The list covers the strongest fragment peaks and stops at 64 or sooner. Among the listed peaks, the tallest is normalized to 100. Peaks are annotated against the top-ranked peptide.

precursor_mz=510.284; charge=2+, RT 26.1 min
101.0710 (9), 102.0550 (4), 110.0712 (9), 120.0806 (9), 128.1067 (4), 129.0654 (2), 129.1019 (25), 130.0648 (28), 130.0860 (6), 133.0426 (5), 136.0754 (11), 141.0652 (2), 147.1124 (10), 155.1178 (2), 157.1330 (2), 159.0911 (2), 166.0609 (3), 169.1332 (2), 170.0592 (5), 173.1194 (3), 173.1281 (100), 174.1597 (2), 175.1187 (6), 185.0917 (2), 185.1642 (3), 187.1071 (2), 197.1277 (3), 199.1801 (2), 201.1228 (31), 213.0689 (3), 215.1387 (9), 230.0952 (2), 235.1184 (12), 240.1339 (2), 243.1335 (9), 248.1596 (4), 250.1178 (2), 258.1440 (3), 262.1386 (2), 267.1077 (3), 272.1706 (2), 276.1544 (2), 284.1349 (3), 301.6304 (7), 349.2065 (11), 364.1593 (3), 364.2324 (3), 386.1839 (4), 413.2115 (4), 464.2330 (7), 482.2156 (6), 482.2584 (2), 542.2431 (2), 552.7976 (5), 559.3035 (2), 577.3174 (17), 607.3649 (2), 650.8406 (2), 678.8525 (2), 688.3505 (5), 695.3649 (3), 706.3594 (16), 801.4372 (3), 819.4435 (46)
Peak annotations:
173.1281	a2
819.4435	y7
201.1228	b2
129.1019	y1-H2O
577.3174	y5
706.3594	y6
349.2065	y3
147.1124	y1
243.1335	internal LE
215.1387	internal LE-CO
464.2330	y4
130.0860	y1-NH3
688.3505	y6-H2O
248.1596	y2
102.0550	imm. E
801.4372	y7-H2O
559.3035	y5-H2O
Possible sequences: {"TVLELDTTK": "confident"}
Theoretical neutral mass: 1018.5546 Da
Matched intensity: 61%
Residues the ladder does not order: T1-V2

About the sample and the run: The sample derives from Xenopus laevis. Recorded for this sample: material: calvaria bone (frontoparietal); time: stage NF60 (metamorphic tadpole). The proteins underwent trypsin digestion. Instrument and fragmentation method: Q Exactive HF-X, HCD.